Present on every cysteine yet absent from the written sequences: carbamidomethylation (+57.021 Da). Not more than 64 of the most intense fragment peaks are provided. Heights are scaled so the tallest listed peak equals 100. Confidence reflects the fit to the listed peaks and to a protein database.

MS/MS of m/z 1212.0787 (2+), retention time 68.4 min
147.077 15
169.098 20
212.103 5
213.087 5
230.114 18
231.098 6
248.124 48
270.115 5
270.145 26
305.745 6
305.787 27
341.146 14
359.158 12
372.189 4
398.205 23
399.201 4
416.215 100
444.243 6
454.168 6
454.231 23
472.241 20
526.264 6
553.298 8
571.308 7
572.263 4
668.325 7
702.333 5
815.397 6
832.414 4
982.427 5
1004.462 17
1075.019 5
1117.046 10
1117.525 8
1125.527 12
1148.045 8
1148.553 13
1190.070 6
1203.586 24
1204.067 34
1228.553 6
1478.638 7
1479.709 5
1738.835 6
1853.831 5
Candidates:
1) AGTELVNFLSYFVELGTQPATQ plus a potassium ion in place of a proton (+37.956 Da), site not determined (fairly confident)
Protein match: Apolipoprotein A-II (APOA2, P02652); Protein positions: 79-100; Observed mass: 2422.143 Da
Ion assignments: 147.08 -> y1 | 248.12 -> y2 | 416.22 -> y4 | 702.33 -> y7 | 982.43 -> y9 | 1228.55 -> y11 | 1478.64 -> y13 | 1738.84 -> y15 | 230.11 -> b3 | 359.16 -> b4 | 472.24 -> b5 | 571.31 -> b6 | 832.41 -> b8 | 231.10 -> y2-NH3 | 398.21 -> y4-H2O | 526.26 -> y5-H2O | 212.10 -> b3-H2O | 341.15 -> b4-H2O | 454.23 -> b5-H2O | 553.30 -> b6-H2O | 668.33 -> b7-NH3 | 815.40 -> b8-NH3 | 444.24 -> a5 | 1203.59 -> parent-NH3++ | 169.10 -> internal-PA | 270.15 -> internal-PAT

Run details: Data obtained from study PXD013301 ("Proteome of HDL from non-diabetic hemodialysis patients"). Source organism: Homo sapiens. Conditions of this sample: material: HDL from plasma; clinical group: hemodialysis, non-diabetic. The proteins had been digested by trypsin. Instrument of acquisition: Q Exactive.